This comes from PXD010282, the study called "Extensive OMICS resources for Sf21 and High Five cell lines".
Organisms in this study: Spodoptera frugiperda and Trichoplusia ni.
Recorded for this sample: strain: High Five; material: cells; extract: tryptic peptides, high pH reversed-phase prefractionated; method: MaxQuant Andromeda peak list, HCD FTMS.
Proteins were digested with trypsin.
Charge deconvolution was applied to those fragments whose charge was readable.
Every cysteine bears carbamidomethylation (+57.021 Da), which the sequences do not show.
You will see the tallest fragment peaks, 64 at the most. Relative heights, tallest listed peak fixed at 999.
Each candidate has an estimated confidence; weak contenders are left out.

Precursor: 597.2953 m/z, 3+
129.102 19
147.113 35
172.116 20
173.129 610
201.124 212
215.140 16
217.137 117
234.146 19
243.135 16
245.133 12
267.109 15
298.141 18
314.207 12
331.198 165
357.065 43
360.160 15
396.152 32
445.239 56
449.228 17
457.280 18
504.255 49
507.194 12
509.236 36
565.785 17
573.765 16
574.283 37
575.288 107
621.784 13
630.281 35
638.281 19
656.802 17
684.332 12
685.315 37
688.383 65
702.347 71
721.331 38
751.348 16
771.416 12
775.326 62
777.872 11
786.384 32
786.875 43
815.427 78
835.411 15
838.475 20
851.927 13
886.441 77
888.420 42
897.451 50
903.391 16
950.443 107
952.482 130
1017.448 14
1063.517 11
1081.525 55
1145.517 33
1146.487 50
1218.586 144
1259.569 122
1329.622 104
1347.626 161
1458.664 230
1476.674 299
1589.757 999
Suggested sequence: SLLEEHEHLQENPSK
ID confidence: 0.99
Modifications: none | Mass error: -0.1 ppm | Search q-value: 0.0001 | Protein match: Longitudinals lacking protein-like isoform X1 (LOC113494211, A0A7E5VIW8) | Protein positions: 58-72 | Species: Trichoplusia ni | Measured neutral mass: 1788.864 Da | Order not shown by the fragments: none
What each peak is:
129.102	y1-H2O
147.113	y1
173.129	a2
201.124	b2
215.140	LE-CO internal
234.146	y2
243.135	LE internal
267.109	EH internal
314.207	b3
331.198	y3
396.152	EEH internal
445.239	y4
509.236	LEEH internal
574.283	y5
684.332	y6-H2O
685.315	y6-NH3
702.347	y6
786.384	y13-H2O++
786.875	y13-NH3++
815.427	y7
851.927	y14++
952.482	y8
1063.517	y9-H2O
1081.525	y9
1218.586	y10
1329.622	y11-H2O
1347.626	y11
1458.664	y12-H2O
1476.674	y12
1589.757	y13